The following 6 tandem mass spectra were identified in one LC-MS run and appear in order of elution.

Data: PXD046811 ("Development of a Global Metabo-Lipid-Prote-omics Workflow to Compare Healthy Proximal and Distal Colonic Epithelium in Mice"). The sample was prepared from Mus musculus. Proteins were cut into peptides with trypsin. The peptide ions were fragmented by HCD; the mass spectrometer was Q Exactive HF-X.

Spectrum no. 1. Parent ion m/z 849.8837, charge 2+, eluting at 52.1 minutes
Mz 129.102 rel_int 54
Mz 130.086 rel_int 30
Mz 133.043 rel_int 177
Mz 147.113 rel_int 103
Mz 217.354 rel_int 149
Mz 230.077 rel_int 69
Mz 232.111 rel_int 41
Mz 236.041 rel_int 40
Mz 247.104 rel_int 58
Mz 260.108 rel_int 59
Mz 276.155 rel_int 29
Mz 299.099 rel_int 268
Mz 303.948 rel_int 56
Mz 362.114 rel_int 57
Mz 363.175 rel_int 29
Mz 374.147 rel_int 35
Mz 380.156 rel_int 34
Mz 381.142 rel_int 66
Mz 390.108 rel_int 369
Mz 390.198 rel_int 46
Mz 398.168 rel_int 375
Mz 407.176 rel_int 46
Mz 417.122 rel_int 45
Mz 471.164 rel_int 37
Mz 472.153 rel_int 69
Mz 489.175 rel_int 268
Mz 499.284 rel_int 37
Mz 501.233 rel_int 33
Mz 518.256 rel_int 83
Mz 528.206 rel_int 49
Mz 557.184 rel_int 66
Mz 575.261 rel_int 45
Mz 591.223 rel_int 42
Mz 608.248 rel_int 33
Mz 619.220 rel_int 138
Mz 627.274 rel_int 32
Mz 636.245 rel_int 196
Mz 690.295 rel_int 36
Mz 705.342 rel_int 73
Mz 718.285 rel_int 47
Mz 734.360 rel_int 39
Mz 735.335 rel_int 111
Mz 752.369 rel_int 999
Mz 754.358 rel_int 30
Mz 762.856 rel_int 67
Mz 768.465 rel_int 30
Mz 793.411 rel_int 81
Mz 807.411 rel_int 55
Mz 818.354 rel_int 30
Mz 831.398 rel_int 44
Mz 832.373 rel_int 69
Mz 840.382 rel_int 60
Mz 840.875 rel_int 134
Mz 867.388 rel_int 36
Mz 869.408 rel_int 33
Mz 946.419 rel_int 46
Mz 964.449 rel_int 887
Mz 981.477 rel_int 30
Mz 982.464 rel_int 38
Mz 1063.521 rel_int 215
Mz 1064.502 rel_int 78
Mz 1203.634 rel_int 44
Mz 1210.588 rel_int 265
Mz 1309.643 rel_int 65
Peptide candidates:
- DNC(+57.02)VFVPDPHQNEK | near certain
Theoretical neutral mass: 1697.7468 Da
Error: +3.6 ppm
Protein's organism: Mus musculus
Residues whose order the peaks leave open: D1-N2, P9-H10
Annotation: y1 +K at 147.113, y2 +E at 276.155, y3 +N at 390.198, y4 +Q at 518.256, y6 +PH at 752.369, y7 +D at 867.388, y8 +P at 964.449, y9 +V at 1063.521, y10 +F at 1210.588, y11 +V at 1309.643, b2 +DN at 230.077, b3 +C(+57.02) at 390.108, b4 +V at 489.175, b5 +F at 636.245, b7 +VP at 832.373, y1-H2O at 129.102, y1-NH3 at 130.086, y4-NH3 at 501.233, y6-H2O at 734.360, b4-H2O at 471.164, b4-NH3 at 472.153, b5-NH3 at 619.220, b6-NH3 at 718.285, a3 at 362.114, a5 at 608.248, p-H2O^2 at 840.875, internal C(+57.02)V-CO at 232.111, internal C(+57.02)V at 260.108, internal PHQ at 363.175, internal NC(+57.02)V at 374.147, internal C(+57.02)VF at 407.176, internal PDPHQ at 575.261, imm(C(cam)) at 133.043

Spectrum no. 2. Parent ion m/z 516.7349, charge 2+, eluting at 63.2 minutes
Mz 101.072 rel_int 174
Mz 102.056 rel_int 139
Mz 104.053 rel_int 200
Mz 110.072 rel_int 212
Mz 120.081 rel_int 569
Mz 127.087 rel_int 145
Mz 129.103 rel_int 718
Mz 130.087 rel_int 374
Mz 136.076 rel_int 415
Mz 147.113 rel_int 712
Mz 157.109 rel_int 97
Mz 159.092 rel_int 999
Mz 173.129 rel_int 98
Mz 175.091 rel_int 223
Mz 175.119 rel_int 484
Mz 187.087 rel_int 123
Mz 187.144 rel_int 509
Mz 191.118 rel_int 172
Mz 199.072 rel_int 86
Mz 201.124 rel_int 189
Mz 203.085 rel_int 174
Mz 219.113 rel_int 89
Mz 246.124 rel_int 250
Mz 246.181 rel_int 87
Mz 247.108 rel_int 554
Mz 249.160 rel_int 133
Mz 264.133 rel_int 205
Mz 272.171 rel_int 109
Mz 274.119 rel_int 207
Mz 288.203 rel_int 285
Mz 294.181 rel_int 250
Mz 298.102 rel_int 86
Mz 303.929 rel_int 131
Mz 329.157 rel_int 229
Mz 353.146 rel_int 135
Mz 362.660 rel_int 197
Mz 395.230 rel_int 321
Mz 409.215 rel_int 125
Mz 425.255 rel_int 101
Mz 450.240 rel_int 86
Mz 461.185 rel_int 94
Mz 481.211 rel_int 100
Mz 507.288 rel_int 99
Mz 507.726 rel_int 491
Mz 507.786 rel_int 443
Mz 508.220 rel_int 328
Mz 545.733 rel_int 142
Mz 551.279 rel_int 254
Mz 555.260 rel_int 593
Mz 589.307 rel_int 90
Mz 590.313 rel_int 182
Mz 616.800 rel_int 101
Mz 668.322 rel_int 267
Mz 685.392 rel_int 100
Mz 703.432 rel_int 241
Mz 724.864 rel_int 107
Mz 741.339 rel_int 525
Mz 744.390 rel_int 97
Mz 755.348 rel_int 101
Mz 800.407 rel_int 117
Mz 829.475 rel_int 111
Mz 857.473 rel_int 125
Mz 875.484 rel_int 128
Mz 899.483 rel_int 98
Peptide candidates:
- QYWC(+57.02)TFK | near certain
Theoretical neutral mass: 1031.4535 Da
Error: +1.7 ppm
Protein's organism: Mus musculus
Residues whose order the peaks leave open: Q1-Y2
Annotation: y1 +K at 147.113, y2 +F at 294.181, y3 +T at 395.230, y4 +C(+57.02) at 555.260, y5 +W at 741.339, y1-H2O at 129.103, y1-NH3 at 130.087, y5-NH3^2 at 362.660, b2-H2O at 274.119, b3-NH3 at 461.185, a1 at 101.072, a2 at 264.133, p-H2O^2 at 507.726, p-NH3^2 at 508.220, imm(F) at 120.081, imm(Y) at 136.076, imm(W) at 159.092

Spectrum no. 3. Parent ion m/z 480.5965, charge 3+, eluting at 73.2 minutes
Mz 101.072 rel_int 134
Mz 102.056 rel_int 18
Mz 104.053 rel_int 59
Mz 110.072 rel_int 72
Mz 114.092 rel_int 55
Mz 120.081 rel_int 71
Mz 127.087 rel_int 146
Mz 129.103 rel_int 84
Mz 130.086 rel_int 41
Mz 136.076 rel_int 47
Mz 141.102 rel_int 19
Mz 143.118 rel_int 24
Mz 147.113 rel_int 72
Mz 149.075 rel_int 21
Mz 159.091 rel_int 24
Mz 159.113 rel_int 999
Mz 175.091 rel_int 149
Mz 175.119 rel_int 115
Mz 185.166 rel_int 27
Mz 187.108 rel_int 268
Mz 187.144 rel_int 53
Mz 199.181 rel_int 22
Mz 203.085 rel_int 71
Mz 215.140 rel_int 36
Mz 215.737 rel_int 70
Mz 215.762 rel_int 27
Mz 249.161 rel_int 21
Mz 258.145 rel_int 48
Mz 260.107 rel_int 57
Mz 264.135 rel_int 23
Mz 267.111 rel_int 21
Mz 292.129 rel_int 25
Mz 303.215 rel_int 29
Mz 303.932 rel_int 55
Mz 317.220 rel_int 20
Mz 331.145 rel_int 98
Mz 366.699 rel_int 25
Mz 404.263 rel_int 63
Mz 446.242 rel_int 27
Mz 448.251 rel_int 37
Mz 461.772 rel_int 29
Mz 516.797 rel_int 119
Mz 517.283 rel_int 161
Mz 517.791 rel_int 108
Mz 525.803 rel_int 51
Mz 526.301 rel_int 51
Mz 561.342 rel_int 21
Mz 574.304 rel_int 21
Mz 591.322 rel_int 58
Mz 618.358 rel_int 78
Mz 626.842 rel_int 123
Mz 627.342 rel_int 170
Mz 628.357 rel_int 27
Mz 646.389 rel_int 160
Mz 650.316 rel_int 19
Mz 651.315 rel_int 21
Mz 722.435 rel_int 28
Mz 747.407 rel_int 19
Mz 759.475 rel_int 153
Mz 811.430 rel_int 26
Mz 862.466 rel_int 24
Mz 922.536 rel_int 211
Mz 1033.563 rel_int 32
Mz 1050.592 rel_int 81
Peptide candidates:
- SVAMQYLELTKR isolated at M+1 | very likely
- M(+15.99)KNQYLSWLIK | long shot
Theoretical neutral mass: 1437.7650 Da
Residues whose order the peaks leave open: S1-V2, E8-L9
Annotation, assuming the first: y1 +R at 175.119, y2 +K at 303.215, y3 +T at 404.263, y5 +EL at 646.389, y6 +L at 759.475, y7 +Y at 922.536, y7^2 at 461.772, y8 +Q at 1050.592, y8^2 at 525.803, y9^2 +M at 591.322, y10^2 +A at 626.842, b2 +SV at 187.108, b3 +A at 258.145, y8-NH3 at 1033.563, y8-H2O^2 at 516.797, y8-NH3^2 at 517.283, a2 at 159.113, internal AM-CO at 175.091, internal LT-CO at 187.144, internal AM at 203.085, internal LT at 215.140, internal MQ at 260.107, internal QY-CO at 264.135, internal QY at 292.129, internal AMQ at 331.145, imm(Q) at 101.072, imm(E) at 102.056, imm(M) at 104.053, imm(Y) at 136.076, y8^2 13C at 526.301, y10^2 13C at 627.342

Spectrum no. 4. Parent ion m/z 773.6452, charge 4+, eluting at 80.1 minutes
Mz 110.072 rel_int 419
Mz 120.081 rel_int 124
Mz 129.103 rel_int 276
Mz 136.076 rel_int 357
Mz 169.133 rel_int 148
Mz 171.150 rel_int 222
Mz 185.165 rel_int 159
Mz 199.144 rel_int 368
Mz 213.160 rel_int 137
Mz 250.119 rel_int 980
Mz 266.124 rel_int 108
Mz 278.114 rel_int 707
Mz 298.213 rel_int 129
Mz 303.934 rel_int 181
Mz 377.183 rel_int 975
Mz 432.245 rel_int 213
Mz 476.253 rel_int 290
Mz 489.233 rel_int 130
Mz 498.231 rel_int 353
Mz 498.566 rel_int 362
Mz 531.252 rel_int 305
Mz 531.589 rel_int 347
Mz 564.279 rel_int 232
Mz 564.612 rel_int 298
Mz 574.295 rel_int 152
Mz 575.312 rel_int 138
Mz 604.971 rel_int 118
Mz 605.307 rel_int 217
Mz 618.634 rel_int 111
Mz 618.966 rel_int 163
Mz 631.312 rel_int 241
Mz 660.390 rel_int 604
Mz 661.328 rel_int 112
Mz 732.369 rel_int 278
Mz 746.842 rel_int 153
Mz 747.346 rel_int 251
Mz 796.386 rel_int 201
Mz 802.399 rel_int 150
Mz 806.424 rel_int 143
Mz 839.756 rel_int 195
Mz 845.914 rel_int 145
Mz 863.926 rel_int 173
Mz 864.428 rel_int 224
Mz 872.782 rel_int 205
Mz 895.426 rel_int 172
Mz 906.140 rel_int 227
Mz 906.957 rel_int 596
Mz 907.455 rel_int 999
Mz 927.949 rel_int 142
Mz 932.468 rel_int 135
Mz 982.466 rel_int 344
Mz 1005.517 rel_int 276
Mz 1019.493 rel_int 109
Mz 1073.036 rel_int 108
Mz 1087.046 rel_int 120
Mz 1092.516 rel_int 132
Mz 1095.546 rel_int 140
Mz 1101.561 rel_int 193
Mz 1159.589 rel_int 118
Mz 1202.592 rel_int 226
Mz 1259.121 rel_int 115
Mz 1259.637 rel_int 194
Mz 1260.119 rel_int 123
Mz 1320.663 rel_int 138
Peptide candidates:
- NYVVVLSDGPALHPAHTPQISYTGPSASGR | near certain
Theoretical neutral mass: 3090.5523 Da
Error: -0.2 ppm
Protein's organism: Mus musculus
Residues whose order the peaks leave open: N1-Y2, S7-D8, P10-L12, P14-T17, P18-Q19, P25-R30
Annotation: y6 at 574.295, y7 +G at 631.312, y8 +T at 732.369, y9 +Y at 895.426, y10 +S at 982.466, y11 +I at 1095.546, y13 +PQ at 1320.663, y17^2 at 863.926, y18^2 +H at 932.468, y21^2 +PAL at 1073.036, y22^2 +G at 1101.561, y24^2 +SD at 1202.592, y25^2 +L at 1259.121, y25^3 at 839.756, y26^3 +V at 872.782, b2 +NY at 278.114, b3 +V at 377.183, b4 +V at 476.253, b5 +V at 575.312, b24^2 at 1259.637, a2 at 250.119, internal VV-CO at 171.150, internal VL-CO at 185.165, internal VV at 199.144, internal VL at 213.160, internal VVV at 298.213, imm(H) at 110.072, imm(Y) at 136.076, y17^2 13C at 864.428

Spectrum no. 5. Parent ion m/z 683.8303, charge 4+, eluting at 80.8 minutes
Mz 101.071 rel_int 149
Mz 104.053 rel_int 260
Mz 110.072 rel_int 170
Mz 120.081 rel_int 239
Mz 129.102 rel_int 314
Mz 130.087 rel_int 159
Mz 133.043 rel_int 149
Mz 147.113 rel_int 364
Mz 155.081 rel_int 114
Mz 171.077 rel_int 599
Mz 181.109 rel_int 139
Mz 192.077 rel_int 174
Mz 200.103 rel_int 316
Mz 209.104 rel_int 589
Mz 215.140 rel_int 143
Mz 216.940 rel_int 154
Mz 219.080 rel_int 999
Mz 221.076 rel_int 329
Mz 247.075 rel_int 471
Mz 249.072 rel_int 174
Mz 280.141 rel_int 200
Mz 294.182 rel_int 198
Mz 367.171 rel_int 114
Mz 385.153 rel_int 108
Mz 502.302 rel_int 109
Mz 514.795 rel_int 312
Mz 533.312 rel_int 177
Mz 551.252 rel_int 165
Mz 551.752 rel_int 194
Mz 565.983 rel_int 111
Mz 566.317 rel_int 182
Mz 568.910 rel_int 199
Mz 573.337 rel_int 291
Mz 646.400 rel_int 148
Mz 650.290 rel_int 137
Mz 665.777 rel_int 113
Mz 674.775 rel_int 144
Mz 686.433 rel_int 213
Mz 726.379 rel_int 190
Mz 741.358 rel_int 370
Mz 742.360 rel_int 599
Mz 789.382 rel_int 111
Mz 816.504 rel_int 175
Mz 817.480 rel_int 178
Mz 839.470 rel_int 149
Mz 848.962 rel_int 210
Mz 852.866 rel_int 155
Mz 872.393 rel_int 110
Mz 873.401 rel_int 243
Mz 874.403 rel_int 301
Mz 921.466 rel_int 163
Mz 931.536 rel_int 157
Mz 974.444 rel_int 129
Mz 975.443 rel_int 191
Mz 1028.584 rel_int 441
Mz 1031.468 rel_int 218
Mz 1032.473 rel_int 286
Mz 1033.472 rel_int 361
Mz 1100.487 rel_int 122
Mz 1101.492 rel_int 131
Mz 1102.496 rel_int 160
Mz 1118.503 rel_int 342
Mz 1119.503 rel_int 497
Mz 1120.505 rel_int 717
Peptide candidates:
- AHASPADLC(+57.02)HYHSQEPDGLIC(+57.02)LLK | very likely
Theoretical neutral mass: 2731.2847 Da
Error: +2.7 ppm
Protein's organism: Mus musculus
Residues whose order the peaks leave open: A1-H2, P5-D7, L8-E15, G18-L19, C21-L23
Annotation: y1 +K at 147.113, y4 +C(+57.02)LL at 533.312, y5 +I at 646.400, y7 +GL at 816.504, y8 +D at 931.536, y9 +P at 1028.584, y9^2 at 514.795, y20^3 at 789.382, b2 +AH at 209.104, b3 +A at 280.141, b4 +S at 367.171, b7 +PAD at 650.290, b15^2 at 852.866, b15^3 at 568.910, y1-H2O at 129.102, y1-NH3 at 130.087, a2 at 181.109, imm(Q) at 101.071, imm(H) at 110.072, imm(C(cam)) at 133.043

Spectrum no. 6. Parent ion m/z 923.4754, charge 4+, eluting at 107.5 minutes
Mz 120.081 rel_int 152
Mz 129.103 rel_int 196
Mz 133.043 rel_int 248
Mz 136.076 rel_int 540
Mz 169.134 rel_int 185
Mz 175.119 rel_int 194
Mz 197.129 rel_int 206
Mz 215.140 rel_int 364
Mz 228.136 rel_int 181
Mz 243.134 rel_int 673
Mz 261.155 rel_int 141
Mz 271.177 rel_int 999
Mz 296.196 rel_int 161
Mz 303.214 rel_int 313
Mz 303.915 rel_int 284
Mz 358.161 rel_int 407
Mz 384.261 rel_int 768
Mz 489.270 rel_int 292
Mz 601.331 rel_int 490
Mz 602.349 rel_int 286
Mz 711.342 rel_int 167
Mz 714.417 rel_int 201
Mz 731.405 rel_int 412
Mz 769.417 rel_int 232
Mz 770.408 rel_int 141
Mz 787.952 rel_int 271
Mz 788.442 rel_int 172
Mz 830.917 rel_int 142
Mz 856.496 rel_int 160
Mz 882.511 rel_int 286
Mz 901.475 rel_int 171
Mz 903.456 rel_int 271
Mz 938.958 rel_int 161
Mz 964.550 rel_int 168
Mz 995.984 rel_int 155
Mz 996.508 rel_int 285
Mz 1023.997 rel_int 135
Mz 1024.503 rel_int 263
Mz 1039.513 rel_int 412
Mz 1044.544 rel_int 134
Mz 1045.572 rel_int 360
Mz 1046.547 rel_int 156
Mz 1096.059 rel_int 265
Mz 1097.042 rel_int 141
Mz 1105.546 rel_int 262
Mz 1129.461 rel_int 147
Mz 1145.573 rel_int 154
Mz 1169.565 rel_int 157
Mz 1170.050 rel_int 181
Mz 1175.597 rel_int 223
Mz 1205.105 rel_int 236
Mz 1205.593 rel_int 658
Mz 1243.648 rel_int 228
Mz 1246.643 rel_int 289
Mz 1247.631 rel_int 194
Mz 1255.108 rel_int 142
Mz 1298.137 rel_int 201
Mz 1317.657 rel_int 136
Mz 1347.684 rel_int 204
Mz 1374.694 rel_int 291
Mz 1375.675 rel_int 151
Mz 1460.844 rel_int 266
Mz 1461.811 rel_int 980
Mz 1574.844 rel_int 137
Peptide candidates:
- KGQELVNIYC(+57.02)PVVISNAGMFNTYQHLLPETVR | very likely
Theoretical neutral mass: 3689.8698 Da
Error: +0.7 ppm
Protein's organism: Mus musculus
Residues whose order the peaks leave open: K1-N7, P11-V12, G18-Q24, H25-L26, P28-V31
Annotation: y1 +R at 175.119, y5 at 601.331, y6 +L at 714.417, y8 +HL at 964.550, y15^2 at 903.456, y16^2 +A at 938.958, y17^2 +N at 995.984, y18^2 +S at 1039.513, y19^2 +I at 1096.059, y20^2 +V at 1145.573, y22^2 +PV at 1243.648, b7 at 769.417, b8 +I at 882.511, b9 +Y at 1045.572, b10 +C(+57.02) at 1205.593, internal PVV at 296.196, imm(F) at 120.081, imm(C(cam)) at 133.043, imm(Y) at 136.076